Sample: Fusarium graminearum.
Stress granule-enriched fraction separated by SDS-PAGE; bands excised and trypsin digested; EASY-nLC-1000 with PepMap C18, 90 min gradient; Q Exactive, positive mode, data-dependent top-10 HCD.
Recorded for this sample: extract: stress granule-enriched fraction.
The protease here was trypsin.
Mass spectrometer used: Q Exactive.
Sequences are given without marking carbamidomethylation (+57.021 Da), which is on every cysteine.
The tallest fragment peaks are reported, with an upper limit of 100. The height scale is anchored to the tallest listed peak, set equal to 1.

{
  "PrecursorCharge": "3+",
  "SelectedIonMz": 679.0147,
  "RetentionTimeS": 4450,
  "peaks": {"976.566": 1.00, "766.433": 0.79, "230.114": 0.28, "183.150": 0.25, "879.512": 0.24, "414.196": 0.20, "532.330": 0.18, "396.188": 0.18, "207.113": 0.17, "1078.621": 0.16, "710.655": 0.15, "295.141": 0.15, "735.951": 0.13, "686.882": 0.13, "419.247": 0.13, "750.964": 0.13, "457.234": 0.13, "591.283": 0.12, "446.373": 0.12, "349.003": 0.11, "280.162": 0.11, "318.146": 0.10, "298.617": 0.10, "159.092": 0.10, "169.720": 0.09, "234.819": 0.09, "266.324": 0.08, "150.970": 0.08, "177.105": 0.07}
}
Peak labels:
ion	m/z
y3	419.247
y4	532.330
y6	766.433
y7	879.512
y8	976.566
b3-H2O	318.146
a2	207.113
internal QT	230.114
Sequence: FSTYFPSQTPLSFILMR, probability 90%
Mods: none
Calculated mass: 2034.0285 Da
Bonds covered: 5 of 16
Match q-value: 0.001
Order not fixed by the main ion series: F1-T9, S12-F13, L15-R17